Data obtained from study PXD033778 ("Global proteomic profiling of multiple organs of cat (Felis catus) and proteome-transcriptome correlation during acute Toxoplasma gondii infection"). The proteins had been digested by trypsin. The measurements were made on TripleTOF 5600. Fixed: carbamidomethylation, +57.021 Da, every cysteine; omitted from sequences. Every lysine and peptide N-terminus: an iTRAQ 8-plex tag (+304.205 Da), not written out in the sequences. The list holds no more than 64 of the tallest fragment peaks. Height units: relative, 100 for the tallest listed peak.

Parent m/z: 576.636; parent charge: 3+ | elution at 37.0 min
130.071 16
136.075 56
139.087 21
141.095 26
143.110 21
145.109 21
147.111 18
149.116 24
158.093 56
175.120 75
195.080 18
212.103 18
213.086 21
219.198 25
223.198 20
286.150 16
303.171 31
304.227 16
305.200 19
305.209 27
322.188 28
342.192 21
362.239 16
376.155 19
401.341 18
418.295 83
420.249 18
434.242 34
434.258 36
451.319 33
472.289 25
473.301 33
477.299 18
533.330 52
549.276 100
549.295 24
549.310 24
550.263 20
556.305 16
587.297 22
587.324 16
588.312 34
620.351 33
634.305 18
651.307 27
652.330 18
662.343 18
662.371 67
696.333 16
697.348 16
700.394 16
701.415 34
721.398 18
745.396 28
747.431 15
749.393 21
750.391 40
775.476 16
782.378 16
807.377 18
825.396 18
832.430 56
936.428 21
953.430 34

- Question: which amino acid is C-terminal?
  R, arginine.

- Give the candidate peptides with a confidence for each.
  EDLLQEYTEQR - almost certain

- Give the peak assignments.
  175.120 y1 +R, 696.333 y5, 953.430 y7 +QE, 434.258 b1 +E, 549.276 b2 +D, 662.371 b3 +L, 158.093 y1-NH3, 286.150 y2-NH3, 807.377 y6-H2O, 136.075 imm. Y

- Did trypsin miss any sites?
  None were missed.